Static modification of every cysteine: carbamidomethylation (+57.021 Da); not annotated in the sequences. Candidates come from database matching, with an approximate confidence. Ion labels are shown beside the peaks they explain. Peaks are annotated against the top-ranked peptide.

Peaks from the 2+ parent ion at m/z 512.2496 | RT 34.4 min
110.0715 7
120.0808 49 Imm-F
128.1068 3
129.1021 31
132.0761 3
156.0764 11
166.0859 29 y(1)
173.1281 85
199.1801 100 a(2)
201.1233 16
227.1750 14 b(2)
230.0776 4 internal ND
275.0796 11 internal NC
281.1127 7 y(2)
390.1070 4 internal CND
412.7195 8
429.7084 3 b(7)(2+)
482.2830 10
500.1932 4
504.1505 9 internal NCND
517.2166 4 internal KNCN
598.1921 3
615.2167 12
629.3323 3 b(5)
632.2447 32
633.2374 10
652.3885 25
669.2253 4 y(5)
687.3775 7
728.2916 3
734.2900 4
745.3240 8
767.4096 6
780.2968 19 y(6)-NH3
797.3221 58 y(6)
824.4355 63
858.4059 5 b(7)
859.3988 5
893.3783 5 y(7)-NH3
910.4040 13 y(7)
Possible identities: {"LIKNCNDF": "99%"}
PTMs: only the fixed ones
Elemental formula: C44H70N12O14S
Explained intensity: 49%
Backbone bonds with an ion: 6 of 7
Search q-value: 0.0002
Stretches of unproven order: N4-C5

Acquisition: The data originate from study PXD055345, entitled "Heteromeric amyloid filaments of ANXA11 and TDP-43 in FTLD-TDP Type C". Taxon: Homo sapiens. Sample conditions: material: prefrontal cortex, sarkosyl-insoluble filament extract; clinical group: FTLD-TDP type C; extract: sarkosyl-insoluble, chymotrypsin digest; fraction: 2. The peptides come from proteins digested with chymotrypsin. Acquisition details: instrument Q Exactive Plus, fragmentation HCD.